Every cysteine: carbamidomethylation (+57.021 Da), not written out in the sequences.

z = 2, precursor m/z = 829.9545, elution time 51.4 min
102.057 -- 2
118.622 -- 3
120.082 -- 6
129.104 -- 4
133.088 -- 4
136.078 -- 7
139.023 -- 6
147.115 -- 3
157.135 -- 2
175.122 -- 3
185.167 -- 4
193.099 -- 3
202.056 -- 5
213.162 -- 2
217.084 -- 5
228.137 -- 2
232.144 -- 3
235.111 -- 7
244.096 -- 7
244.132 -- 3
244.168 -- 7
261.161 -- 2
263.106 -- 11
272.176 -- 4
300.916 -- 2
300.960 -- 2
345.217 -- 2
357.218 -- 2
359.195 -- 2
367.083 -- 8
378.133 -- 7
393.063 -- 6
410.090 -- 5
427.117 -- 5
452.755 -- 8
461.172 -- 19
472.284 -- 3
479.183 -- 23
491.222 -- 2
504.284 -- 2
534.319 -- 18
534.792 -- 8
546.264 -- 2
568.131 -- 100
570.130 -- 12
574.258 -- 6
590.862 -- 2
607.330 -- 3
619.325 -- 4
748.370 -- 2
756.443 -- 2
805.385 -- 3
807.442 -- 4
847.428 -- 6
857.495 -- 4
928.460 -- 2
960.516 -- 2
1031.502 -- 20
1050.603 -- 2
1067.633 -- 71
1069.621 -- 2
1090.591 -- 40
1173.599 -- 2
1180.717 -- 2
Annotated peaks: 175.122 [y1 +R]; 272.176 [y2 +P]; 756.443 [y6]; 857.495 [y7 +T]; 1067.633 [y9 +PL]; 534.319 [y9++]; 1180.717 [y10 +I]; 590.862 [y10++]; 263.106 [b2 +DF]; 378.133 [b3 +D]; 479.183 [b4 +T]; 1050.603 [y9-NH3]; 461.172 [b4-H2O]; 574.258 [b5-H2O]; 235.111 [a2]; 102.057 [immonium E]; 120.082 [immonium F]
Sequence: DFDTIPLTNEIKPR
Confidence in the match: 0.99
Not ruled out: none in contention
Precursor error: +16.2 ppm
Bond coverage: 8 of 13
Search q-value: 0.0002
Species: Carnobacterium maltaromaticum
Measured neutral mass: 1657.894 Da
Stretches of unproven order: D1-F2, P6-L7, N9-K12

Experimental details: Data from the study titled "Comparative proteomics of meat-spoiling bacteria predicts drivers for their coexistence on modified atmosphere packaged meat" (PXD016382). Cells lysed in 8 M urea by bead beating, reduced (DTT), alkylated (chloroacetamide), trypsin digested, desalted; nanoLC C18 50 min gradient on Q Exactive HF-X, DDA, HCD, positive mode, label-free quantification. Experimental condition: material: bacterial cells; medium: meat simulation medium; time: exponential growth phase. Digested with trypsin. Mass spectrometer: Q Exactive HF-X. Fragmentation method: HCD.